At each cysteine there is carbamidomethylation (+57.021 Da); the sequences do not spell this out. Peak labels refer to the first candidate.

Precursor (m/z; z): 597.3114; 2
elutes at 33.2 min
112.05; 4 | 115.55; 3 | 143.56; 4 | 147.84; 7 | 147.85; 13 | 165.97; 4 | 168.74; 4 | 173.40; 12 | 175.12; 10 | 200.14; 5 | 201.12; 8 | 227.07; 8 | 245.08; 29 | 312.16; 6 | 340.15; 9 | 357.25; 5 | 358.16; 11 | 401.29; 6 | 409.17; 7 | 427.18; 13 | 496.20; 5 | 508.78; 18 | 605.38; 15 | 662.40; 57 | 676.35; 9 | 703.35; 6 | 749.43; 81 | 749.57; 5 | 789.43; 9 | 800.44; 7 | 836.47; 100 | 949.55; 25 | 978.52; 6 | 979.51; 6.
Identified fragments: 175.12: y1, 201.12: int. LS, 227.07: b2-H2O, 245.08: b2, 340.15: b3-H2O, 358.16: b3, 401.29: y3, 427.18: b4-H2O, 605.38: y5, 662.40: y6, 749.43: y7, 836.47: y8, 949.55: y9
ID: EDLSSGGFILR
Reliability: 99%
Elemental formula: C52H84N14O18; Intensity explained: 72%; Bonds covered: 7 of 10; Source protein: Trehalase (FEAC_05640, A0A0D8FX71); Location: 489-499

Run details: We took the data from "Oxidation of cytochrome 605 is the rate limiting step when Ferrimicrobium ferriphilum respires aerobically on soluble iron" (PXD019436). Source species: Ferrimicrobium acidiphilum DSM 19497. Recorded for this sample: strain: DSM 19497; material: cells. The proteins were cleaved with trypsin. Data were collected with HCD fragmentation on Orbitrap Fusion.